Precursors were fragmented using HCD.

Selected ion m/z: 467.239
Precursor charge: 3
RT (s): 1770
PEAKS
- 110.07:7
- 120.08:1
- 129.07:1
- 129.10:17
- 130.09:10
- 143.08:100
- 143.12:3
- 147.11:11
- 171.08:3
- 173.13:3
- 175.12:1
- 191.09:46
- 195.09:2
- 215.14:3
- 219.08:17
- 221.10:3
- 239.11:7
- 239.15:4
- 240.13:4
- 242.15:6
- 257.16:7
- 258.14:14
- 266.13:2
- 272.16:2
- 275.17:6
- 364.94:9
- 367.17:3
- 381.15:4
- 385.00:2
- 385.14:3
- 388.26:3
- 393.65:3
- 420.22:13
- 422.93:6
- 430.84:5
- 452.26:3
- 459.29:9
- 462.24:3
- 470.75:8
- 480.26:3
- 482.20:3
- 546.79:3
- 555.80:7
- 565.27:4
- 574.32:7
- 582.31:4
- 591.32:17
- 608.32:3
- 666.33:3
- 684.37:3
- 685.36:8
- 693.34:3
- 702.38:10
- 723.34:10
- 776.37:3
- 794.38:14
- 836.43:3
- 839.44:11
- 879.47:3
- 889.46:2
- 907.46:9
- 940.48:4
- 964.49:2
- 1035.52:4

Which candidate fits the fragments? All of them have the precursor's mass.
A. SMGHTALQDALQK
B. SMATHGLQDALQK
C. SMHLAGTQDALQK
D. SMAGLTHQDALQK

Choice D, SMAGLTHQDALQK. Match counts for b and y ions: 8 for A, 9 for B, 8 for C and 13 for D.

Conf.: high
Annotation: 147.11 y1 +K, 275.17 y2 +Q, 388.26 y3 +L, 459.29 y4 +A, 574.32 y5 +D, 702.38 y6 +Q, 839.44 y7 +H, 420.22 y7^2, 940.48 y8 +T, 470.75 y8^2, 555.80 y10^2 +GL, 591.32 y11^2 +A, 219.08 b2 +SM, 129.10 y1-H2O, 130.09 y1-NH3, 257.16 y2-H2O, 258.14 y2-NH3, 684.37 y6-H2O, 685.36 y6-NH3, 546.79 y10-H2O^2, 582.31 y11-H2O^2, 191.09 a2, 129.07 internal AG, 215.14 internal LT, 221.10 internal TH-H2O, 239.11 internal TH, 242.15 internal LQ, 266.13 internal HQ, 272.16 internal GLT, 367.17 internal THQ, 381.15 internal HQD, 480.26 internal LTHQ, 482.20 internal THQD, 110.07 immonium H